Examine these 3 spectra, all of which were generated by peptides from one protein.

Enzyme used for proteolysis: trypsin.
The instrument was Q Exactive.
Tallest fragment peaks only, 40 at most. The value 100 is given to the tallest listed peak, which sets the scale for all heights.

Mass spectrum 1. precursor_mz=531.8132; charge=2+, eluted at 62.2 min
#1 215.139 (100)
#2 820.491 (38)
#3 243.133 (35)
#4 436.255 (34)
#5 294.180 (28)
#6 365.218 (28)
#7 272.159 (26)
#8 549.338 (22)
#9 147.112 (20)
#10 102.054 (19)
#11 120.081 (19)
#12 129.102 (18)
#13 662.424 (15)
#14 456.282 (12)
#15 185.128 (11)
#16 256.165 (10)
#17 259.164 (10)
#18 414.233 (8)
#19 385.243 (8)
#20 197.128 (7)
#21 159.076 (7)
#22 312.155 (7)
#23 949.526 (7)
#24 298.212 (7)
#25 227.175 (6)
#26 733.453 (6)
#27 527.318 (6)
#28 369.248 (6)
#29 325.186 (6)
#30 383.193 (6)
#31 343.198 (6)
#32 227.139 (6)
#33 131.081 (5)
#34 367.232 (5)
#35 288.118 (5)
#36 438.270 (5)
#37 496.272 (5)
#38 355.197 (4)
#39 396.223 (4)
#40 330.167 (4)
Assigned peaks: 147.112 (y(1) +K), 294.180 (y(2) +F), 365.218 (y(3) +A), 436.255 (y(4) +A), 549.338 (y(5) +L), 662.424 (y(6) +L), 733.453 (y(7) +A), 367.232 (y(7)^2), 820.491 (y(8) +S), 949.526 (y(9) +E), 243.133 (b(2) +LE), 330.167 (b(3) +S), 129.102 (y(1)-18), 312.155 (b(3)-18), 383.193 (b(4)-18), 496.272 (b(5)-18), 215.139 (a(2)), 131.081 (internal SA-28), 159.076 (internal SA), 185.128 (internal AL), 227.175 (internal LL), 256.165 (internal LAA), 272.159 (internal SAL), 288.118 (internal ESA), 298.212 (internal ALL), 369.248 (internal ALLA), 385.243 (internal SALL), 102.054 (immonium E), 120.081 (immonium F)
Shortlist:
* LESALLAAFK	99%

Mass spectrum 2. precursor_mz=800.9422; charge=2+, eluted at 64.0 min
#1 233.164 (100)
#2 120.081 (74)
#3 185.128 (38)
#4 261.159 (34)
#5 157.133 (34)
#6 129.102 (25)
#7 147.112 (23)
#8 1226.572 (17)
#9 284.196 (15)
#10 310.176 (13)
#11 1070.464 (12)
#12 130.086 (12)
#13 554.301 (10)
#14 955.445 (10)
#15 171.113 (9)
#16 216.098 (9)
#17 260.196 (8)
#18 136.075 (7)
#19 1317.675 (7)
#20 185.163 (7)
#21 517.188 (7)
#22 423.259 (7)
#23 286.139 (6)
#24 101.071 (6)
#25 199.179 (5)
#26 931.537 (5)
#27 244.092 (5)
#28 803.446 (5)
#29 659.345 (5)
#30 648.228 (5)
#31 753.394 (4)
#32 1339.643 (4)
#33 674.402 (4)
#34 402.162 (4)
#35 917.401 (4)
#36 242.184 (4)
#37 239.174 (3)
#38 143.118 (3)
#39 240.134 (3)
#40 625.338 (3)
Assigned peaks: 147.112 (y(1) +K), 260.196 (y(2) +L), 674.402 (y(6)), 803.446 (y(7) +E), 931.537 (y(8) +K), 1317.675 (y(12)), 659.345 (y(12)^2), 185.128 (b(2) +AI), 284.196 (b(3) +V), 129.102 (y(1)-18), 130.086 (y(1)-17), 242.184 (y(2)-18), 157.133 (a(2)), 286.139 (internal VAD)
Shortlist:
* AIVADAEKEAETLLK	99%
Likely interfering peptide: FIIGVDSDQAMLYK, 2+, precursor 800.41. Ions: 261.159 (b(2)), 310.176 (y(2)), 423.259 (y(3)), 554.301 (y(4)), 625.338 (y(5)), 753.394 (y(6)), 955.445 (y(8)), 1226.572 (y(11)), 1339.643 (y(12))

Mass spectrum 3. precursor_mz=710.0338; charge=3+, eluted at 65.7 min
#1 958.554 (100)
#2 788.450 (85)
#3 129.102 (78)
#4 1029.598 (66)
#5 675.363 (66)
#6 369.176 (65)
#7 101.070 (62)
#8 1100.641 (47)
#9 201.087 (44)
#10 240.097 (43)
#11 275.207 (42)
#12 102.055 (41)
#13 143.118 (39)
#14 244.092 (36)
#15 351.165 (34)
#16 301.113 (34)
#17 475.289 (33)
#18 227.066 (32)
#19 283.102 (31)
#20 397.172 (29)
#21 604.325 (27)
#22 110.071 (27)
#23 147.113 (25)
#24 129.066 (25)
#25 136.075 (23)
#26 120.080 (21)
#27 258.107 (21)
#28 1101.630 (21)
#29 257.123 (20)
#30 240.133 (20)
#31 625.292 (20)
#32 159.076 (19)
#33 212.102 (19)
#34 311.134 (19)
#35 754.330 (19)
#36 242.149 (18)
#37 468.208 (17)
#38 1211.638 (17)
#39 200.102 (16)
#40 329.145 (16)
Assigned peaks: 147.113 (y(1) +K), 275.207 (y(2) +K), 475.289 (y(4) +AE), 604.325 (y(5) +E), 675.363 (y(6) +A), 788.450 (y(7) +I), 958.554 (y(9) +GI), 1029.598 (y(10) +A), 1100.641 (y(11) +A), 244.092 (b(2) +QD), 301.113 (b(3) +G), 129.102 (y(1)-18), 227.066 (b(2)-17), 283.102 (b(3)-18), 397.172 (b(4)-17), 468.208 (b(5)-17), 625.292 (b(7)-18), 754.330 (b(8)-18), 101.070 (a(1)), 129.066 (internal AG), 159.076 (internal AS), 200.102 (internal QA), 201.087 (internal AE), 240.097 (internal EQ-18), 242.149 (internal GIA), 257.123 (internal QQ), 258.107 (internal EQ), 311.134 (internal AEQ-18), 329.145 (internal AEQ), 102.055 (immonium E)
Shortlist:
* QDGIASAEQQAAGIIAEAEKK	99%

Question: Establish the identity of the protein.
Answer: V-type proton ATPase subunit E (HMPREF9195_00221, A0AA87NSX1, Treponema medium).

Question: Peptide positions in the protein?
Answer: QDGIASAEQQAAGIIAEAEKK (14-34), AIVADAEKEAETLLK (37-51), LESALLAAFK (135-144).

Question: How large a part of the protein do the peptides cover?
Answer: 23%, that is 46 of 204 residues.